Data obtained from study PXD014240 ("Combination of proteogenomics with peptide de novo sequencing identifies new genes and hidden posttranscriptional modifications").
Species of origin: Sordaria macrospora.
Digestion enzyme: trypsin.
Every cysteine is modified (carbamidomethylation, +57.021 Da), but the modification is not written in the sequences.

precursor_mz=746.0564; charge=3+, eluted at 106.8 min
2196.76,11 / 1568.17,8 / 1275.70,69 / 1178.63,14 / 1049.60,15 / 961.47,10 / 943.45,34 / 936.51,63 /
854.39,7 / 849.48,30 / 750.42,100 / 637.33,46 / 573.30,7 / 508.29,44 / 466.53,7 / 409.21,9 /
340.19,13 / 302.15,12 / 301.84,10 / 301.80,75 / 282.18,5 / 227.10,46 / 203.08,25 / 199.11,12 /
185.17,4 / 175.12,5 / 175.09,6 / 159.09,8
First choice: MAVTGLDTTAPELSVIESVFR
Conf.: 0.99
Molecular formula: C98H162N24O33S; Calculated monoisotopic mass: 2235.1457 Da; Error: +0.8 ppm; Backbone bonds with an ion: 12 of 20; Protein: Eukaryotic translation initiation factor 6 (spd3, A0A8S8ZJT0); Residues: 203-223; Protein's organism: Sordaria macrospora; Peptide ends: one end was not made by the enzyme
Fragment matches:
2196.76,11 ? / 1568.17,8 ? / 1275.70,69 y11 / 1178.63,14 y10 / 1049.60,15 y9 / 961.47,10 b10 / 943.45,34 b10-H2O / 936.51,63 y8 /
854.39,7 ? / 849.48,30 y7 / 750.42,100 y6 / 637.33,46 y5 / 573.30,7 b6 / 508.29,44 y4 / 466.53,7 ? / 409.21,9 ? /
340.19,13 int PEL / 302.15,12 b3 / 301.84,10 ? / 301.80,75 ? / 282.18,5 ? / 227.10,46 int PE / 203.08,25 b2 / 199.11,12 int PE-CO /
185.17,4 ? / 175.12,5 y1 / 175.09,6 a2 / 159.09,8 ?